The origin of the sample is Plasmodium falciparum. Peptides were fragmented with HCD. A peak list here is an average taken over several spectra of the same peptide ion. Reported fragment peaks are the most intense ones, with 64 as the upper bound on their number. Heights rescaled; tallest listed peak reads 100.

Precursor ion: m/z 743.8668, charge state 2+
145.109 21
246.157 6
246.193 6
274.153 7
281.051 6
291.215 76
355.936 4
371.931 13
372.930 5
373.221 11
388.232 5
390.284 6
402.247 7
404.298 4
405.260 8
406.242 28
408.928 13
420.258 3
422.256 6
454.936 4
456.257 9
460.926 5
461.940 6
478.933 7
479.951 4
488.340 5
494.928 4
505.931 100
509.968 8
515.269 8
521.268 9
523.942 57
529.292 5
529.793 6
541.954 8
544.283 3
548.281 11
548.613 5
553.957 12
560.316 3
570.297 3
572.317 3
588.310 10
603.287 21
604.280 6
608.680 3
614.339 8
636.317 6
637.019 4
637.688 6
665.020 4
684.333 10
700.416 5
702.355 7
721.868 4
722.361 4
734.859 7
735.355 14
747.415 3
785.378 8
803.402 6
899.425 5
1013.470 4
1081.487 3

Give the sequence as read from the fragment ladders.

Converting the precursor at m/z 743.8668 (2+) to neutral mass gives 1485.719 Da.

y series read C-terminus first; origin at water plus a proton (19.018):
y1 291.215: +272.197 = K(+144.10)
y2 406.242: +115.027 = D
y3 521.268: +115.026 = D
y4 684.333: +163.065 = Y
y5 785.378: +101.045 = T
y6 899.425: +114.047 = N
y7 1013.470: +114.045 = N
The gap from the last y ion to the whole peptide (MH+) is 473.26, which corresponds to a stretch of undetermined residues

b series (read from the N-terminus; start 1.007, a proton):
b1 274.153: +273.146 = E with the terminal +144.10
b2 373.221: +99.068 = V
b4 588.310: +215.089 = a gap consistent with N + T, or Q + S
b5 702.355: +114.045 = N
b6 803.402: +101.047 = T
b8 1081.487: +278.085 = a gap consistent with D + Y, or M + M(+15.99)
MH+ minus water minus the last b ion: 387.23 = a gap consistent with D + K(+144.10)

Across the two ladders, b 373.221 to the complement of y 1013.470: 101.04 = T

The peptide matched here is (+144.10)-EVTNNTYDDK(+144.10); its mass is calculated as 1485.719 Da.

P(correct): 99%
Peaks accounted for: 145.109 = intact tag, 246.157 = a1, 274.153 = b1, 291.215 = y1, 373.221 = b2, 388.232 = y2-H2O, 406.242 = y2, 456.257 = b3-H2O, 521.268 = y3, 560.316 = a4, 570.297 = b4-H2O, 588.310 = b4, 684.333 = y4, 702.355 = b5, 734.859 = parent-H2O^2+, 735.355 = parent-NH3^2+, 785.378 = y5, 803.402 = b6, 899.425 = y6, 1013.470 = y7, 1081.487 = b8